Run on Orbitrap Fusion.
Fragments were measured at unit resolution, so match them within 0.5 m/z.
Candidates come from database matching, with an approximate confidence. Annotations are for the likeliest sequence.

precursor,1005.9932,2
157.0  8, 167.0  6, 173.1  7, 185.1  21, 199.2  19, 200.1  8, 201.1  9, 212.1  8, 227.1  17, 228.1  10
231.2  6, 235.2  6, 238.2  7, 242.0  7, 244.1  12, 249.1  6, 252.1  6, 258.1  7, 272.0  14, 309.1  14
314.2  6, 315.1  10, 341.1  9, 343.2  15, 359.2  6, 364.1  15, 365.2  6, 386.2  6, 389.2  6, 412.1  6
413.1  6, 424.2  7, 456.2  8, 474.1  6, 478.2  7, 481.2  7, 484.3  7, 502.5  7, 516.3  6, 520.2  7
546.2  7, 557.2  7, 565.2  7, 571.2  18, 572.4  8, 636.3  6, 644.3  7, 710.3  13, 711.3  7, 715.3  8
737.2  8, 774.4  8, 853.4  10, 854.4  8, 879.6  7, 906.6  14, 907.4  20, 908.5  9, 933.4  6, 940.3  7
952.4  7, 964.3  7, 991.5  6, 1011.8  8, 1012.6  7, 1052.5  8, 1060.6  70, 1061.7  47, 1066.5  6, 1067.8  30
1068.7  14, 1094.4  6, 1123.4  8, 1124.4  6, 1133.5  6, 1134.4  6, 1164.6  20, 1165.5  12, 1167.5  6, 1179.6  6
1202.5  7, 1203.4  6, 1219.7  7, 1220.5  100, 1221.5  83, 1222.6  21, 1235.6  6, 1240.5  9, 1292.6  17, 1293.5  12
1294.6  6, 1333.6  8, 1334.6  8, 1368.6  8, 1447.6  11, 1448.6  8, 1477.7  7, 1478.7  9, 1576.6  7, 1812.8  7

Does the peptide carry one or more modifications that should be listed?
Yes, namely a heavy SILAC label on R18.

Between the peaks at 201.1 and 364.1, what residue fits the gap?
Gap 163.0: tyrosine (Y), residue mass 163.1.

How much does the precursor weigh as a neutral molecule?
In daltons, 2009.972, from (m/z − 1.00728) × 2.

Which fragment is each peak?
185.1 -> y1 +R(+10.01); 520.2 -> y4 +TAY; 853.4 -> y7 +GEF; 952.4 -> y8 +V; 1066.5 -> y9 +N; 1123.4 -> y10 +G; 1220.5 -> y11 +P; 1333.6 -> y12 +L; 1447.6 -> y13 +N; 1576.6 -> y14 +E; 201.1 -> b2 +SL; 364.1 -> b3 +Y; 167.0 -> y1-H2O; 1202.5 -> y11-H2O; 546.2 -> b5-H2O; 774.4 -> b7-NH3; 173.1 -> a2; 1124.4 -> y10 13C; 1203.4 -> y11-H2O 13C; 1221.5 -> y11 13C; 1334.6 -> y12 13C; 1448.6 -> y13 13C

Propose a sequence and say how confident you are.
SLYAENLPGNVGEFTAYR(+10.01)
Conf.: almost certain
Alternative assignments: n/a